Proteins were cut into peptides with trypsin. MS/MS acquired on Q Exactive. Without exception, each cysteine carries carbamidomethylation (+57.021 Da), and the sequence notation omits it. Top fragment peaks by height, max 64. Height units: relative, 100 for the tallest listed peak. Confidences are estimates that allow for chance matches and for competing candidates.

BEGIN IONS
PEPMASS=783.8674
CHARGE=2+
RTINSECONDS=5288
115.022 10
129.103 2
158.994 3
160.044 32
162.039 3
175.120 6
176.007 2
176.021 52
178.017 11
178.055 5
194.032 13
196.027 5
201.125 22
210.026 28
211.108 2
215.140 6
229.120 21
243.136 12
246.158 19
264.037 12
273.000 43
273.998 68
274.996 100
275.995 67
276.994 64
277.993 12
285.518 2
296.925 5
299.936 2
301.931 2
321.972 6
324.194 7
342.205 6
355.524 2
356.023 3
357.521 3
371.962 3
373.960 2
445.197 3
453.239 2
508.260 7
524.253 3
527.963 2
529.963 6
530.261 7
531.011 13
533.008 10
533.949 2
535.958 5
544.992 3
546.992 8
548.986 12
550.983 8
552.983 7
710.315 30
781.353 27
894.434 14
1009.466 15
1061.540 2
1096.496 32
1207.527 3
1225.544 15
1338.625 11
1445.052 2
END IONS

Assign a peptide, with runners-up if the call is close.
EVLESDLAGEYDAR - high, 99%

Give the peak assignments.
175.12 y1, 201.13 a2, 211.11 b2-H2O, 229.12 b2, 246.16 y2, 324.19 b3-H2O, 342.21 b3, 445.20 internal LESD, 453.24 b4-H2O, 524.25 y4, 710.32 y6, 781.35 y7, 894.43 y8, 1009.47 y9, 1096.50 y10, 1207.53 y11-H2O, 1225.54 y11, 1338.63 y12

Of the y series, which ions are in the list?
y1, y2, y4, y6, y7, y8, y9, y10, y11 and y12.

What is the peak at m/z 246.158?
For m/z 246.158, the assignment is y2: the last 2 residues (AR), charge 1+.

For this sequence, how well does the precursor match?
By calculation the m/z is 783.8677, which means an error of -0.4 ppm.

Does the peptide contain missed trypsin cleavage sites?
There are none.